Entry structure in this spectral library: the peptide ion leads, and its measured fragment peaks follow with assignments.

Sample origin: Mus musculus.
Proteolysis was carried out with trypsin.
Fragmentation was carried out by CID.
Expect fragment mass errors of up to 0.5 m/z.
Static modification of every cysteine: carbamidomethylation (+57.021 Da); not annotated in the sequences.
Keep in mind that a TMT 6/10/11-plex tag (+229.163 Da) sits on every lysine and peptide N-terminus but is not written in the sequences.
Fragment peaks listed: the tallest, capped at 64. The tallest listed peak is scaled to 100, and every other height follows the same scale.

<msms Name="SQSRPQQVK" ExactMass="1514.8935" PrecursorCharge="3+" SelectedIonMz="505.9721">
<masses>175.14 226.19 230.18 303.20 330.86 344.71 345.77 376.29 377.27 384.07 399.25 406.32 411.15 414.91 416.25 417.80 442.26 445.18 446.01 448.77 453.86 457.30 458.22 462.09 463.21 468.20 471.21 473.33 474.29 475.52 484.23 484.85 485.93 488.27 489.32 490.09 491.16 492.05 496.06 497.38 500.35 521.28 532.45 536.41 556.96 571.14 579.63 580.35 596.10 600.29 601.14 603.33 604.32 644.01 646.21 671.30 672.49 679.75 681.10 688.31 709.38 828.39 829.38 837.10</masses>
<heights>2 2 5 3 2 9 2 11 3 2 2 7 2 8 4 2 3 4 3 2 6 3 2 2 10 2 7 3 2 12 3 3 3 15 4 3 4 2 7 37 18 2 4 2 2 5 5 3 3 3 5 5 2 15 3 14 10 56 100 2 4 5 3 2</heights>
<label>"" "" "" "" "" "b4²⁺" "" "y1" "y1 13C" "" "" "" "" "y5²⁺" "" "" "" "b2" "" "" "" "" "" "" "" "" "" "" "" "y2" "" "" "" "" "" "" "" "" "" "" "prec-H2O³⁺" "b7²⁺" "" "" "" "" "" "" "" "y8²⁺" "" "y3" "y3 13C" "" "" "b4-NH3" "" "" "" "b4" "" "y5" "y5 13C" ""</label>
</msms>
Confidence: 99%